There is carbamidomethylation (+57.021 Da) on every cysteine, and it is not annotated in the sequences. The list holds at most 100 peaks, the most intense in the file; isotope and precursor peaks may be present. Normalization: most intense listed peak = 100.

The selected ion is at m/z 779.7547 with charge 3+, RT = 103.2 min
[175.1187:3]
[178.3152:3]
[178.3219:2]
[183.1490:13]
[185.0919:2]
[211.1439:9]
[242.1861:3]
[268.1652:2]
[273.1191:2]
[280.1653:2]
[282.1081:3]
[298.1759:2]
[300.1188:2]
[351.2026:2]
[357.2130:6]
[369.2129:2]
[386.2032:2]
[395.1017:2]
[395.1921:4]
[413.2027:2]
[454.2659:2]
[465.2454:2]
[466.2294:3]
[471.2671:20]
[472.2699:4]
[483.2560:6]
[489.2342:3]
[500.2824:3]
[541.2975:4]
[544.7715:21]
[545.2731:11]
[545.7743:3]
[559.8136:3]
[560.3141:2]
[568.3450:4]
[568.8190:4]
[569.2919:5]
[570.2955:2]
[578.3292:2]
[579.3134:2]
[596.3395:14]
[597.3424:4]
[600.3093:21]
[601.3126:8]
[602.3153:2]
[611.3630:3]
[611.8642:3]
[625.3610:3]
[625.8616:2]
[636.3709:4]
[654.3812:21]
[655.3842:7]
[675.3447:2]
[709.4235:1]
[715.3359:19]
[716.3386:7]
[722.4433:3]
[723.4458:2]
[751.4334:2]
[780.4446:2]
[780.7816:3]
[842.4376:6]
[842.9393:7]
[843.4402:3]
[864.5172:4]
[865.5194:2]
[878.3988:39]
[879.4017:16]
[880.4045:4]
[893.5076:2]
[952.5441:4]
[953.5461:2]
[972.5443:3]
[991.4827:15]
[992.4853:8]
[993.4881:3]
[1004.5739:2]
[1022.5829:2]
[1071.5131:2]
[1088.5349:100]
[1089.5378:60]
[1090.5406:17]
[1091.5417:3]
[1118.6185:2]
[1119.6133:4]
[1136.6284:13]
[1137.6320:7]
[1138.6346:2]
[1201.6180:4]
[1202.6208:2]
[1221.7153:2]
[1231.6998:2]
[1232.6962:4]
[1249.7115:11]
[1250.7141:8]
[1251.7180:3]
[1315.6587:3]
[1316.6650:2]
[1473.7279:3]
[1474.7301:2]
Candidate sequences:
#1 LKDPSIPIGTNLPLYDEPAQR 50%
#2 LKDPSIPLGTNLPLYDEPAQR 50%
Leucine and isoleucine cannot be told apart here.
Annotation, assuming the first:
* 175.12 = y1
* 183.15 = internal IP-CO
* 185.09 = internal PS
* 211.14 = internal IP
* 242.19 = b2
* 268.17 = internal PIG
* 273.12 = internal GTN
* 280.17 = internal PSI-H2O
* 282.11 = internal DPS-H2O
* 298.18 = internal PSI
* 300.12 = internal DPS
* 357.21 = b3
* 369.21 = internal PIGT
* 386.20 = internal IGTN
* 413.20 = internal DPSI
* 454.27 = b4
* 471.27 = y4
* 472.27 = y4 M+1
* 483.26 = internal PIGTN
* 489.23 = internal PLYD
* 541.30 = b5
* 544.77 = y9++
* 545.27 = y9++ M+1
* 545.77 = y9++ M+2
* 559.81 = b11-H2O++
* 560.31 = b11-H2O++ M+1
* 568.82 = b11++
* 596.34 = internal PIGTNL
* 597.34 = internal PIGTNL M+1
* 600.31 = y5
* 601.31 = y5 M+1
* 602.32 = y5 M+2
* 625.36 = b12++
* 625.86 = b12++ M+1
* 636.37 = b6-H2O
* 654.38 = b6
* 655.38 = b6 M+1
* 715.34 = y6
* 716.34 = y6 M+1
* 751.43 = b7
* 842.44 = y15++
* 842.94 = y15++ M+1
* 843.44 = y15++ M+2
* 864.52 = b8
* 865.52 = b8 M+1
* 878.40 = y7
* 879.40 = y7 M+1
* 880.40 = y7 M+2
* 991.48 = y8
* 992.49 = y8 M+1
* 993.49 = y8 M+2
* 1004.57 = b10-H2O
* 1022.58 = b10
* 1071.51 = y9-NH3
* 1088.53 = y9
* 1089.54 = y9 M+1
* 1090.54 = y9 M+2
* 1091.54 = y9 M+3
* 1118.62 = b11-H2O
* 1119.61 = b11-NH3
* 1136.63 = b11
* 1137.63 = b11 M+1
* 1138.63 = b11 M+2
* 1201.62 = y10
* 1202.62 = y10 M+1
* 1221.72 = a12
* 1231.70 = b12-H2O
* 1232.70 = b12-NH3
* 1249.71 = b12
* 1250.71 = b12 M+1
* 1251.72 = b12 M+2
* 1315.66 = y11
* 1316.67 = y11 M+1
* 1473.73 = y13
* 1474.73 = y13 M+1

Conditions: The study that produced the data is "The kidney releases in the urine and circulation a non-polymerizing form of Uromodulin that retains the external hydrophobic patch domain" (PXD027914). Proteins were subjected to digestion with trypsin. Precursor fragmentation: HCD.